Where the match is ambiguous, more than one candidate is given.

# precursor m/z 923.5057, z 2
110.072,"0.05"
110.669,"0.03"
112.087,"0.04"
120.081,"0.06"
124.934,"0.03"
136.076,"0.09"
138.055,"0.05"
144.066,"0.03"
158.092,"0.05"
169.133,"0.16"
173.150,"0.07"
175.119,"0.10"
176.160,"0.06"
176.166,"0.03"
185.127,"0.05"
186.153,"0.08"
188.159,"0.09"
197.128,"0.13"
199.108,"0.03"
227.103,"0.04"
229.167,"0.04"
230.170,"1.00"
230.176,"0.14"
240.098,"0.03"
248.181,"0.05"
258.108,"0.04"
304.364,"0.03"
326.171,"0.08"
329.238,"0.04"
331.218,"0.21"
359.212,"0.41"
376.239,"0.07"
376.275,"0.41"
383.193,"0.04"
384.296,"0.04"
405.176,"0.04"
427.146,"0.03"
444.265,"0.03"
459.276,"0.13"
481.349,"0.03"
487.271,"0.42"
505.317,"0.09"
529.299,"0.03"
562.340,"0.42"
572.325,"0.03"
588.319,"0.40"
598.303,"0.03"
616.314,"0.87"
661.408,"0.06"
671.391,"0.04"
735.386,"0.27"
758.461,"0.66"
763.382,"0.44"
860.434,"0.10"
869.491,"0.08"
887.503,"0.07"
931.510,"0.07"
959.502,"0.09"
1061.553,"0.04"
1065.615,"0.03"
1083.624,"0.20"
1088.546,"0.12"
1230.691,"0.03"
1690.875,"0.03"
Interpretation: (+229.16)-EQEFPVEPVGEK(+229.16) 99%
Modified residues: a TMT 6/10/11-plex tag on the N-terminus and a TMT 6/10/11-plex tag on K12 | Calculated mass: 1844.9926 Da | Mass error: +2.3 ppm | Protein's organism: Homo sapiens | Neutral mass: 1844.997 Da | Residues the ladder does not order: none
What each peak is: 120.081 = immonium F, 169.133 = int(PV-28), 197.128 = int(PV), 199.108 = int(EP-28), 227.103 = int(EP), 230.170 = cleaved tag, 240.098 = int(QE-18), 258.108 = int(QE), 326.171 = int(PVE), 331.218 = a1, 359.212 = b1, 376.275 = y1, 383.193 = int(EPVG), 405.176 = int(QEF), 459.276 = a2, 487.271 = b2, 505.317 = y2, 562.340 = y3, 588.319 = a3, 598.303 = b3-18, 616.314 = b3, 661.408 = y4, 735.386 = a4, 758.461 = y5, 763.382 = b4, 860.434 = b5, 869.491 = y6-18, 887.503 = y6, 931.510 = a6, 959.502 = b6, 1065.615 = y8-18, 1083.624 = y8, 1088.546 = b7, 1230.691 = y9

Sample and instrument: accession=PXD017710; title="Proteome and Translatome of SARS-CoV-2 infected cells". Sampled organism(s): Homo sapiens. Sample details: run type: fraction series; material: cells; fraction: 1. Digest: trypsin. Mass spectrometer Q Exactive HF, fragmentation HCD.